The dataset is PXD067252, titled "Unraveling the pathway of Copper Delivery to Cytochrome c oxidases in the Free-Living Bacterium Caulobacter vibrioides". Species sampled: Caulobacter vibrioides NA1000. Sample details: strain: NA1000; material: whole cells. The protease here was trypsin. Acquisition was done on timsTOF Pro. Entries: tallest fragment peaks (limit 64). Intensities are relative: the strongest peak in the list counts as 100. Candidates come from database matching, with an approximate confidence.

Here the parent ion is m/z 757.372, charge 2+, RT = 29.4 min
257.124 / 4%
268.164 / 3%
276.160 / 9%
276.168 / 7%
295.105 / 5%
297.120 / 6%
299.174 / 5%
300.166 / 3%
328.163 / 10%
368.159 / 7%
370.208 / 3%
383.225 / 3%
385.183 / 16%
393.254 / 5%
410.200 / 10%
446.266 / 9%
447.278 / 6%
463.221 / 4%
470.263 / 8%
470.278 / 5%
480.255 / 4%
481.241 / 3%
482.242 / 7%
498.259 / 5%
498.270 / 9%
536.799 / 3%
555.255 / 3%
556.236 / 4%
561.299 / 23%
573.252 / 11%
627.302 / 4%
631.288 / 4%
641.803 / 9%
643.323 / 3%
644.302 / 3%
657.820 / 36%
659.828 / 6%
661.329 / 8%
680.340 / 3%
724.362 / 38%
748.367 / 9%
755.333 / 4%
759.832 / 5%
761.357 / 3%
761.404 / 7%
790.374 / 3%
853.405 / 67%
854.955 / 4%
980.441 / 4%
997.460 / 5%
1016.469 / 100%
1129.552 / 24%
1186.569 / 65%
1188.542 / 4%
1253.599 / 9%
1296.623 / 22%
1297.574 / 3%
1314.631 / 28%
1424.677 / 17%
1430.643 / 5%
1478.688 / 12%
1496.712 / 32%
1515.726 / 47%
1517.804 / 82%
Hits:
#1 AQQGLYEYDAVTR | fairly confident
Elemental formula: C66H100N18O23
Explained intensity: 59%
Backbone bonds with an ion: 8 of 12
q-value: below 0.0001
From protein: ATP-dependent protease subunit (CCNA_01522, A0A0H3C7K1)
Protein's organism: Caulobacter vibrioides
Peaks accounted for:
257.124 / 4% [internal-QQ]
268.164 / 3% [?]
276.160 / 9% [?]
276.168 / 7% [y2]
295.105 / 5% [?]
297.120 / 6% [?]
299.174 / 5% [internal-QGL]
300.166 / 3% [a3]
328.163 / 10% [b3]
368.159 / 7% [b4-NH3]
370.208 / 3% [?]
383.225 / 3% [?]
385.183 / 16% [b4]
393.254 / 5% [?]
410.200 / 10% [?]
446.266 / 9% [?]
447.278 / 6% [?]
463.221 / 4% [internal-GLYE]
470.263 / 8% [?]
470.278 / 5% [?]
480.255 / 4% [b5-H2O]
481.241 / 3% [b5-NH3]
482.242 / 7% [?]
498.259 / 5% [?]
498.270 / 9% [b5]
536.799 / 3% [?]
555.255 / 3% [?]
556.236 / 4% [?]
561.299 / 23% [y5]
573.252 / 11% [?]
627.302 / 4% [?]
631.288 / 4% [?]
641.803 / 9% [?]
643.323 / 3% [b6-H2O]
644.302 / 3% [b6-NH3]
657.820 / 36% [y11++]
659.828 / 6% [?]
661.329 / 8% [b6]
680.340 / 3% [?]
724.362 / 38% [y6]
748.367 / 9% [prec-H2O++]
755.333 / 4% [?]
759.832 / 5% [?]
761.357 / 3% [?]
761.404 / 7% [?]
790.374 / 3% [b7]
853.405 / 67% [y7]
854.955 / 4% [?]
980.441 / 4% [?]
997.460 / 5% [?]
1016.469 / 100% [y8]
1129.552 / 24% [y9]
1186.569 / 65% [y10]
1188.542 / 4% [?]
1253.599 / 9% [?]
1296.623 / 22% [y11-H2O]
1297.574 / 3% [?]
1314.631 / 28% [y11]
1424.677 / 17% [y12-H2O]
1430.643 / 5% [?]
1478.688 / 12% [?]
1496.712 / 32% [?]
1515.726 / 47% [?]
1517.804 / 82% [?]